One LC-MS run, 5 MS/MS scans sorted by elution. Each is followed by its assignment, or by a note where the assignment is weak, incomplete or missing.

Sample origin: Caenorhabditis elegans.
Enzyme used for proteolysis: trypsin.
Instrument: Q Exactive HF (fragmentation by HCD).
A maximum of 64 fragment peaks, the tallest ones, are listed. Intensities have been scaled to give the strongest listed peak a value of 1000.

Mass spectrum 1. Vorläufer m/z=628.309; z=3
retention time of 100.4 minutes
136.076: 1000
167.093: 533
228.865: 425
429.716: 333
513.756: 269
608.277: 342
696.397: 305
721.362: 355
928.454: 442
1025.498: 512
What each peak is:
928.454 → y8
1025.498 → y9
608.277 → b5
721.362 → b6
429.716 → b7^2+
167.093 → a1
136.076 → imm(Y)
ID: (+57.02)-HNIDAIHPGYGFLSER
Est. probability: 0.20
Also possible: H(+57.02)NIDAIHPGYGFLSER 0.15; anything else 0.65

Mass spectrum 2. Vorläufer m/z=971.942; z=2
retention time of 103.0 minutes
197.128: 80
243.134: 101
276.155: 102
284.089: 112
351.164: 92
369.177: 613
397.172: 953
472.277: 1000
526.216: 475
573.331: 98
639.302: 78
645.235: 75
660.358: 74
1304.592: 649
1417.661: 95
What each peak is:
276.155 → y2
472.277 → y4
573.331 → y5
660.358 → y6
1304.592 → y12
1417.661 → y13
284.089 → b3
397.172 → b4
526.216 → b5
639.302 → b6
369.177 → a4
197.128 → internal-PV
243.134 → internal-IE
ID: EN(-17.03)GIEIGDEDDLSTPVEK
Est. probability: 0.40
Also possible: anything else 0.60

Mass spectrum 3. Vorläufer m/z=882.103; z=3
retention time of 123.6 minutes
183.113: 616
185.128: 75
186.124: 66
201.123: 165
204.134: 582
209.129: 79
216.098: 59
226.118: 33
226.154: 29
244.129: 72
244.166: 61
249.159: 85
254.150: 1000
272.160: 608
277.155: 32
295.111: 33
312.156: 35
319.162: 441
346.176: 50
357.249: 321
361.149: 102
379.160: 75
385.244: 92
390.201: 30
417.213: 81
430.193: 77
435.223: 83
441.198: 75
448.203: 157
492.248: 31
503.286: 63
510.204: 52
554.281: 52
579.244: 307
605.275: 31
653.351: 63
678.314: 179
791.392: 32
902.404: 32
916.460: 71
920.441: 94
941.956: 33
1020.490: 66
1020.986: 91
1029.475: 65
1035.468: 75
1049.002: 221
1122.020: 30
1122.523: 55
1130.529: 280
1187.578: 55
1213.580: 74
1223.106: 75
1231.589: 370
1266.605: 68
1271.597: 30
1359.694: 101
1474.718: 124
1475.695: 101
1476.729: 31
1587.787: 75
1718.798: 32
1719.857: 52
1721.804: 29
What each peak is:
204.134 → y2
319.162 → y3
448.203 → y4
579.244 → y5
678.314 → y6
791.392 → y7
920.441 → y8
1035.468 → y9
1231.589 → y11
1359.694 → y12
1474.718 → y13
1587.787 → y14
1020.490 → y18^2+
1049.002 → y19^2+
1130.529 → y20^2+
201.123 → b2
272.160 → b3
385.244 → b4
186.124 → y2-18
430.193 → y4-18
1213.580 → y11-18
1122.020 → y20-17^2+
183.113 → b2-18
254.150 → b3-18
244.166 → a3
357.249 → a4
185.128 → internal-AI
216.098 → internal-GGT
226.154 → internal-KP
244.129 → internal-DK
249.159 → internal-IY-28
277.155 → internal-IY
295.111 → internal-YM
312.156 → internal-PVD
379.160 → internal-YGGT
435.223 → internal-SAIY
441.198 → internal-PVDE
554.281 → internal-PVDEI
653.351 → internal-PVDEIV
1020.986 → y18^2+ iso1
1122.523 → y20-17^2+ iso1
ID: LSAIYGGTYMLDKPVDEIVMEN(+0.98)GK
Est. probability: 0.99
PTMs: deamidation on N22
Elemental formula: C117H186N26O39S2
Theoretical neutral mass: 2643.2812 Da
Taxon: Caenorhabditis elegans

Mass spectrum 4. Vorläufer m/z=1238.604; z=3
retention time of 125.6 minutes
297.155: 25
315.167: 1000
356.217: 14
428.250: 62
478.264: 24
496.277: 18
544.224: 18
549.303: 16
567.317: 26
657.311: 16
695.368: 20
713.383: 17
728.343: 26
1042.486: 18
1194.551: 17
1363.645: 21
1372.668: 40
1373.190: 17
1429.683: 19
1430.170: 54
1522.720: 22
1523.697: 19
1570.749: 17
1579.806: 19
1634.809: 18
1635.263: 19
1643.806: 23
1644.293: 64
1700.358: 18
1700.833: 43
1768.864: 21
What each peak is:
315.167 → y3
428.250 → y4
356.217 → b3
713.383 → b7
1429.683 → b27^2+
1522.720 → b29^2+
297.155 → y3-18
1579.806 → y15-18
496.277 → b5-18
567.317 → b6-18
695.368 → b7-18
1363.645 → b26-17^2+
1570.749 → b30-17^2+
1635.263 → b31-17^2+
ID: EILGTAQSVGC(+57.02)TIDGQHPHDIIESIAN(+0.98)GEIEIPAQ
Est. probability: 0.55
Also possible: anything else 0.45

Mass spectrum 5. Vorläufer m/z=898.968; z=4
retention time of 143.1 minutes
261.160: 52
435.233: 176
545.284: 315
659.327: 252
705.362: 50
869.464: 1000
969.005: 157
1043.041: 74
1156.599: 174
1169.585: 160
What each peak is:
545.284 → y4
659.327 → y5
869.464 → y7
435.233 → y7^2+
261.160 → b2
705.362 → b7
969.005 → b19^2+
1156.599 → b22^2+
ID: IFN(+0.98)GSGKPIDKGPPVLAEDFLDINGQPINPWSR
Est. probability: 0.75
Also possible: anything else 0.25